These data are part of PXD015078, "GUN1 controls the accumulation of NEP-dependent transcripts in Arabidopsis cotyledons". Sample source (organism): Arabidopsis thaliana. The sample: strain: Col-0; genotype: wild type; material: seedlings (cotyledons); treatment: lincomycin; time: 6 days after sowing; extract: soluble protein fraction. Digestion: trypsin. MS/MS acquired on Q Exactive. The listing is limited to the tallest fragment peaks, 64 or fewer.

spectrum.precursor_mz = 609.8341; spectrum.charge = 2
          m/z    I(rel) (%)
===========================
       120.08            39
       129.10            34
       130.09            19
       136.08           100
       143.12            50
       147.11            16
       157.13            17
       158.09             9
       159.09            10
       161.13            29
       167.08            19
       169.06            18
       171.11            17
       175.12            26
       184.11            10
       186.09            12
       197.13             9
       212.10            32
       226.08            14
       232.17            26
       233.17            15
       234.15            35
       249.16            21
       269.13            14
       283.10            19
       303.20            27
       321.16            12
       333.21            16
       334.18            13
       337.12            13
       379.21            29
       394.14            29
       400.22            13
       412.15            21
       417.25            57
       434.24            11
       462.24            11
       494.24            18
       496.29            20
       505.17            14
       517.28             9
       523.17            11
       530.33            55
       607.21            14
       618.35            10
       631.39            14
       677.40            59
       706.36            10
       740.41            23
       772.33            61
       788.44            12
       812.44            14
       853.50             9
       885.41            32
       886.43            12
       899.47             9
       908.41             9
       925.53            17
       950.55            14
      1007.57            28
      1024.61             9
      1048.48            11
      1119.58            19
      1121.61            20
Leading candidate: PNGPLMLYVSK, secure, 99%
Modified residues: none; Chemical formula: C56H91N13O15S; Monoisotopic mass: 1217.6478 Da; Share of listed intensity explained: 30%; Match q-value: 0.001; Precursor neutral mass: 1217.654 Da
Annotated peaks: y1-18 at 129.10; y1-17 at 130.09; Imm-Y at 136.08; y1 at 147.11; a2 at 184.11; b2 at 212.10; y2 at 234.15; b3 at 269.13; y3 at 333.21; b5-17 at 462.24; y4 at 496.29; b7-17 at 706.36; y6 at 740.41; y7 at 853.50; y8 at 950.55; y9 at 1007.57; y10 at 1121.61